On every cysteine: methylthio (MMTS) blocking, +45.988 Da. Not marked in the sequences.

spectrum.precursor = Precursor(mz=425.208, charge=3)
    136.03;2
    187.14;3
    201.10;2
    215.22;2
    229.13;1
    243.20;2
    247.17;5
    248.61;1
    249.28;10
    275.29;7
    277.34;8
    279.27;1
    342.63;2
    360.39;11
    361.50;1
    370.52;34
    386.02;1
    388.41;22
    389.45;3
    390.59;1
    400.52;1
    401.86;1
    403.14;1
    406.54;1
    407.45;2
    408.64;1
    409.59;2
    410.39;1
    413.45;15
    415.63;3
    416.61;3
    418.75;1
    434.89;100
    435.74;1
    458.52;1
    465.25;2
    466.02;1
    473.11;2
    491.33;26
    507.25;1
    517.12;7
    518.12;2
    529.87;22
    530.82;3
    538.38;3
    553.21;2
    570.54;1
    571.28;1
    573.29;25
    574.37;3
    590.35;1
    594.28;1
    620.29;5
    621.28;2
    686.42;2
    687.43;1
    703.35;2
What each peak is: y2 +KK at 275.29 | y4++ +YD at 277.34 | y5++ +W at 370.52 | y6++ +E at 434.89 | b5-H2O at 703.35 | y7++ or b7-H2O++ at 491.33 | imm(Y) at 136.03
Candidate: EYIEWYDKK, probability 0.99
PTMs: none
Molecular formula: C61H84N12O18
Calculated monoisotopic mass: 1272.6027 Da
Share of listed intensity explained: 48%
Backbone bonds with an ion: 4 of 8
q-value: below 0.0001

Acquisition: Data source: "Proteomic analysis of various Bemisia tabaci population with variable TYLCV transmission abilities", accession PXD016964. The sample was taken from Bemisia tabaci. The sample: material: whole adult insects; medium: cotton seedlings. The protein sample was treated with trypsin for digestion. The instrument was LTQ Orbitrap Velos. Low-resolution MS/MS; allow 0.5 m/z on fragment masses.